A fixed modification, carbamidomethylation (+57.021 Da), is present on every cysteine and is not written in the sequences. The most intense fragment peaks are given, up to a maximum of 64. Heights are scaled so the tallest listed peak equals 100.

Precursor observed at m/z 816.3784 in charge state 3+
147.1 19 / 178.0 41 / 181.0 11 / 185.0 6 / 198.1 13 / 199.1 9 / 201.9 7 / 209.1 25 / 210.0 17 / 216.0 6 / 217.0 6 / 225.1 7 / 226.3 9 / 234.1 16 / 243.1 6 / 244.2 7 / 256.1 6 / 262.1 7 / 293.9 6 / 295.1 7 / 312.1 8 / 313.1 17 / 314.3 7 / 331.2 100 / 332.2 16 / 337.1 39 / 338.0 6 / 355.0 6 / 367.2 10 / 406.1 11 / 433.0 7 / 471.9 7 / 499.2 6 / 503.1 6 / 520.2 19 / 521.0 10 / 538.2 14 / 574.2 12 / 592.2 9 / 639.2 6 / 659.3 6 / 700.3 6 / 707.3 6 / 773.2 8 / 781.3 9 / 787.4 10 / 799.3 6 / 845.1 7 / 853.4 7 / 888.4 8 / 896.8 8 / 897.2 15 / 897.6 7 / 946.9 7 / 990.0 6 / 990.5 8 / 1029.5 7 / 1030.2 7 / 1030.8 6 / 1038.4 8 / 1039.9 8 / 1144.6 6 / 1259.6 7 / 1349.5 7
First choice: EPQNSVSSEETDDNKQNTLPSK, probability 0.99
Elemental formula: C98H159N29O44
Mass error: +1.6 ppm
Explained intensity: 48%
Peptide ends: one end was not made by the enzyme
Labelled peaks:
331.2,y_3+
178.0,b_3++
337.1,b_3-H2O+
209.1,b_2-H2O+
147.1,y_1+
313.1,y_3-H2O+
234.1,y_2+
897.2,y_16++
538.2,b_5-H2O+
787.4,y_7+
990.5,y_18++
1038.4,y_19-H2O++ or y_19-NH3++
1029.5,y_9+
1259.6,y_11+
853.4,y_15++
659.3,y_6+
355.0,b_3+
1144.6,y_10+

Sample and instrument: Digestion: trypsin. Fragmentation was done with HCD. MS2 resolution: low (0.5 m/z tolerance).